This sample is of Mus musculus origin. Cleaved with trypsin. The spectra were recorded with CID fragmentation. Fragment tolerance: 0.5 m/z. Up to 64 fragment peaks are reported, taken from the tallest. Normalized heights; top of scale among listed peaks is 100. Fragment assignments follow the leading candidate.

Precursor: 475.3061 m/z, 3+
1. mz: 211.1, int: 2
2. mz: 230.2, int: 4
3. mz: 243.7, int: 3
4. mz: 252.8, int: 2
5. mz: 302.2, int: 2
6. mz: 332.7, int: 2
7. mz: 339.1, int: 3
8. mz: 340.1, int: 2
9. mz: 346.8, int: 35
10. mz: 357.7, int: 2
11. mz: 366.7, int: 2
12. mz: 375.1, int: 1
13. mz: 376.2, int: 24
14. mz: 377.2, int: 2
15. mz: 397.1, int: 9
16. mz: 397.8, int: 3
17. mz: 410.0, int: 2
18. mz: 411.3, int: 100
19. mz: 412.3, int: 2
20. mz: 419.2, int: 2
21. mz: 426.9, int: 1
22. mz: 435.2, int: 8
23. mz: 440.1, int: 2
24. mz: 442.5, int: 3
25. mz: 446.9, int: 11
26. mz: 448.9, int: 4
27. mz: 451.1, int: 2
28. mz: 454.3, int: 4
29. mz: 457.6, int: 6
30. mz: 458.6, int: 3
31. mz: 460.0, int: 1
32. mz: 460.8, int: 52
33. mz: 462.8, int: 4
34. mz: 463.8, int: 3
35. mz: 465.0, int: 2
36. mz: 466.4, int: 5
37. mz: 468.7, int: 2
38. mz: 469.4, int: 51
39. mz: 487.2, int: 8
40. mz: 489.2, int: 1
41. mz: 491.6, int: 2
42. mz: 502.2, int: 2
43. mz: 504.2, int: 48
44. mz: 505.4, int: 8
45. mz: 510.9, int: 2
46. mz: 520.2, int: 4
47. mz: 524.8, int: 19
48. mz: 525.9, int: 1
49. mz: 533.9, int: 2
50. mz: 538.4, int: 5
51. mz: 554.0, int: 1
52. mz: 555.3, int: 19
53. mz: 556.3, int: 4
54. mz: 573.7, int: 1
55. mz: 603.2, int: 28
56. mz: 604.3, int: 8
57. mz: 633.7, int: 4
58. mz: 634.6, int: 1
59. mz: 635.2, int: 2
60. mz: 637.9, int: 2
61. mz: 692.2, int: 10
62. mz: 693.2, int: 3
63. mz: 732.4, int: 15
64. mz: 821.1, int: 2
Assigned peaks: 376.2 -> y(1)+, 504.2 -> y(2)+, 603.2 -> y(3)+, 732.4 -> y(4)+, 435.2 -> y(5)++, 555.3 -> b(3)+, 692.2 -> b(4)+, 346.8 -> b(4)++, 411.3 -> b(5)++, 460.8 -> b(6)++, 524.8 -> b(7)++, 487.2 -> y(2)-NH3+, 469.4 -> p-H2O+++, 377.2 -> y(1)+ isotope, 505.4 -> y(2)+ isotope, 556.3 -> b(3)+ isotope, 604.3 -> y(3)+ isotope, 693.2 -> b(4)+ isotope
Peptide call: [+229.1629]-VIIHEVQK[+229.1629]
Conf.: 0.99
Modifications: a TMT 6/10/11-plex tag on the N-terminus and a TMT 6/10/11-plex tag on K8 | Elemental formula: C60[13C]8H116N14[15N]2O16 | Theoretical neutral mass: 1422.8964 Da | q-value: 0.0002 | From protein: FYVE, RhoGEF and PH domain-containing protein 1 (Fgd1, P52734) | Residues: 492-499 | Observed mass: 1422.896 Da | Order not fixed by the main ion series: V1-I3